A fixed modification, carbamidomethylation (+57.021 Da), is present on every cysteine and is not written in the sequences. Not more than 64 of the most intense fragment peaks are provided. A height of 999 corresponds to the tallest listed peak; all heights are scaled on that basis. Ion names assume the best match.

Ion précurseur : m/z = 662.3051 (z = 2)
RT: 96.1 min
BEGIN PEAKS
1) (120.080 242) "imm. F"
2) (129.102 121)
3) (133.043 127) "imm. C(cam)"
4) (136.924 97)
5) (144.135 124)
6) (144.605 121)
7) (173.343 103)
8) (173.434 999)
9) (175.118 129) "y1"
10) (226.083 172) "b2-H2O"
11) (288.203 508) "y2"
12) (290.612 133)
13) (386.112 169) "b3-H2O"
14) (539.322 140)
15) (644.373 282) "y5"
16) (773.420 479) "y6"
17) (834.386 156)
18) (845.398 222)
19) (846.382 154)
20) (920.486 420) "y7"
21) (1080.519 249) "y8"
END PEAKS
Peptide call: ENCFEQLDLR
Reliability: secure
Also possible: none found
Mods: only the fixed ones; Error: +2.4 ppm; Intensity explained: 54%; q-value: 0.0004; Organism: Mus musculus; Observed mass: 1322.596 Da; Stretches of unproven order: E1-N2, Q6-D8

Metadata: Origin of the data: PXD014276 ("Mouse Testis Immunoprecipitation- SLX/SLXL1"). The sample analysed here came from Mus musculus. Experimental condition: material: testis lysate; treatment: SLX/SLXL1 antibody immunoprecipitation. The proteins were cleaved with trypsin. Fragmented by HCD.